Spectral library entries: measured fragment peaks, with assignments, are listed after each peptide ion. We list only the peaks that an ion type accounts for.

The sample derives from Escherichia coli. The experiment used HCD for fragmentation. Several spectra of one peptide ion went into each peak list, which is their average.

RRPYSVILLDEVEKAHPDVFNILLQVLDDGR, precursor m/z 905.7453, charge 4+
[
(915.499 100) [y8]
(827.115 85) [b21^3]
(864.812 81) [b22^3]
(1028.581 78) [y9]
(802.412 71) [y7]
(902.506 58) [b23^3]
(674.352 51) [y6]
(954.534 50) [y25^3]
(575.282 48) [y5]
(607.362 46) [b10^2]
(901.498 41) [p-17^4]
(954.036 37) [b16^2]
(855.490 36) [b7-17]
(636.360 35) [b16^3]
(1713.920 31) [y15]
(901.753 30) [p-17^4 13C]
(347.170 30) [y3]
(462.198 28) [y4]
(789.098 28) [b20^3]
(740.076 27) [b19^3]
(493.304 26) [b8^2]
(707.052 25) [b18^3]
(671.882 25) [b11^2]
(549.847 21) [b9^2]
(436.761 21) [b7^2]
(785.938 20) [b13^2]
(261.125 11) [int. PY]
]
ID confidence: almost certain